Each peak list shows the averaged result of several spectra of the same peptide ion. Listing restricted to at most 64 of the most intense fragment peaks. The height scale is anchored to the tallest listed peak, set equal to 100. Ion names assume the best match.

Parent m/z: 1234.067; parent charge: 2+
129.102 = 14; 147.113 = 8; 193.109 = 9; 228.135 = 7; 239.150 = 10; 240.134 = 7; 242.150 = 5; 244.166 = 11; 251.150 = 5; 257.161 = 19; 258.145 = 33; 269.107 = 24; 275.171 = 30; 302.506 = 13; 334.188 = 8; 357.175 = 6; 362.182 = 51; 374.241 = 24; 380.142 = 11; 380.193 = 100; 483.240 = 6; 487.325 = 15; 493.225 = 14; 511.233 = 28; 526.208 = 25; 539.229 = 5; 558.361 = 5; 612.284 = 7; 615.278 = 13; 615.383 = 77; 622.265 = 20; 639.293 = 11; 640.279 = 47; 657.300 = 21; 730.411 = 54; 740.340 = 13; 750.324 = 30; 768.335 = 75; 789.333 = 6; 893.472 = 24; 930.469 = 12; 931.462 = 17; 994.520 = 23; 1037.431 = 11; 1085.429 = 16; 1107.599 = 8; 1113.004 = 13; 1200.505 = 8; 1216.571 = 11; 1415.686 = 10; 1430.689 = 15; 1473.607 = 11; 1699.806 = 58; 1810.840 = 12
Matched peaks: b3 = 380.19, y6 = 615.38, b6 = 768.34, y15 = 1699.81, y7 = 730.41, b3-H2O = 362.18, b5 = 640.28, y2-NH3 = 258.15, b6-H2O = 750.32, y2 = 275.17, b4 = 511.23, int. HMEQ = 526.21, int. HM = 269.11, y3 = 374.24, y8 = 893.47, y9 = 994.52, b5-H2O = 622.27, y2-H2O = 257.16, y4 = 487.33, y12 = 1430.69, b4-H2O = 493.23, y1-H2O = 129.10, a6 = 740.34, y19++ = 1113.00, y16-NH3 = 1810.84, b12 = 1473.61, int. TYN(+0.98) = 380.14, b9 = 1037.43, y1 = 147.11, y10 = 1107.60, b10 = 1200.51, a5 = 612.28, int. VQ = 228.14, a4 = 483.24, int. N(+0.98)GAL = 357.18, y5 = 558.36, int. GAL = 242.15, int. LH = 251.15
Match: ELHMEQPGDYC(+57.02)ITYN(+0.98)GALVQK
Estimated confidence: near certain
Bonds covered: 17 of 20
From protein: Sugar phosphatase YidA (yidA, P0A8Y5)
Residues: 56-76
Organism: Escherichia coli
Order not fixed by the main ion series: E1-L2, P7-D9

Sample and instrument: In terms of species, the sample is from Escherichia coli. Fragmentation was carried out by HCD.